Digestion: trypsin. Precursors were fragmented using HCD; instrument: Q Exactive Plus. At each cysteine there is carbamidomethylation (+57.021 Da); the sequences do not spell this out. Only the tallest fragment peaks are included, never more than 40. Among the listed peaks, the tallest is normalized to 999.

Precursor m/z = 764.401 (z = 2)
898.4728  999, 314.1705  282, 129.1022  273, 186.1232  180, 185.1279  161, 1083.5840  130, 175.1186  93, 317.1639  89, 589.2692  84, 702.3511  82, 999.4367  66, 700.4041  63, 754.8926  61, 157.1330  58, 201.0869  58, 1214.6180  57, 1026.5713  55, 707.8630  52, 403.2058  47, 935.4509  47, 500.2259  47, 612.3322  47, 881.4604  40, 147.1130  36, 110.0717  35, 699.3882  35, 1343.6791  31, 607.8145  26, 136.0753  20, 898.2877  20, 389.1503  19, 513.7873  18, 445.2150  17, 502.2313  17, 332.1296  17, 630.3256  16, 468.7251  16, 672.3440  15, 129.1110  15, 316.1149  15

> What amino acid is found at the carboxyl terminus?
Arginine, written R.

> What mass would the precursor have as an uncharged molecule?
Subtract 1.00728 from the m/z and multiply the result by 2: 1526.787 Da.

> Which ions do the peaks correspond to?
157.13  a2
175.12  y1
185.13  b2
186.12  internal GK
201.09  internal AE
314.17  b3
317.16  internal MGK
332.13  internal AEM
389.15  internal AEMG
403.21  y3
445.22  b4
502.23  b5
513.79  y9^2
589.27  y5
607.81  y11^2
630.33  b6
672.34  y12^2
702.35  y6
707.86  y13^2
881.46  y8-NH3
898.47  y8
1026.57  y9
1083.58  y10
1214.62  y11
1343.68  y12

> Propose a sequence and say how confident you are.
1. IAEMGKPVLGENNR, probability 0.99

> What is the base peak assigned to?
The peak at m/z 898.4728 is y8: the last 8 residues (PVLGENNR), charge 1+.

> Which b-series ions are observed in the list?
b2, b3, b4, b5 and b6.